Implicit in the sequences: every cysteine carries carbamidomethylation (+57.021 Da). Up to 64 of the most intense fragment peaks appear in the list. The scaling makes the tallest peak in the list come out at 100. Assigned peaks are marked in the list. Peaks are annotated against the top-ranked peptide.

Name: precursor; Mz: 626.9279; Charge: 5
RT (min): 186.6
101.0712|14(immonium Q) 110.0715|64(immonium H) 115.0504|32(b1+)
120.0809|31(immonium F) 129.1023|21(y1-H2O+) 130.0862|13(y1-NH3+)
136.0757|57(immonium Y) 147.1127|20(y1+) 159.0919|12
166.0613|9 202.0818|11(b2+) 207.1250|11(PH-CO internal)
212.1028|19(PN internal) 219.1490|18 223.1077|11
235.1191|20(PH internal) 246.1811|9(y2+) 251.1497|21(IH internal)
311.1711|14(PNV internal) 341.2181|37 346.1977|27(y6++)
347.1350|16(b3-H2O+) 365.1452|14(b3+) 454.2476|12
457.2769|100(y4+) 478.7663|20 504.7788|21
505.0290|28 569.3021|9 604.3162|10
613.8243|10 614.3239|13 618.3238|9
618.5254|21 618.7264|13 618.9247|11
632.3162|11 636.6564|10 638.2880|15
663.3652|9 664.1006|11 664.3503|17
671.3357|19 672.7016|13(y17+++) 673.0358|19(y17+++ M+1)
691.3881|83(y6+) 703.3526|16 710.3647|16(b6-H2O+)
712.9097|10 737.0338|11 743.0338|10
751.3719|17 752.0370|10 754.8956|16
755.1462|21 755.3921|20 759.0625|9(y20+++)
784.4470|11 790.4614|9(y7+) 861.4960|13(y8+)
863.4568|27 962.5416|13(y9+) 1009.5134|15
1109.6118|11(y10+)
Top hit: (carb)-ASYIHLQGSDLRPQFHQFTAVPHPNVK (confidence 99%)
Modified residues: carbamylation on the N-terminus | Bonds covered: 13 of 26 | Species: Homo sapiens | Measured neutral mass: 3129.603 Da

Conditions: Source organism: Homo sapiens. Experimental condition: material: cell line; strain: KURAMOCHI. Protein digestion was performed with trypsin. Fragmentation by HCD.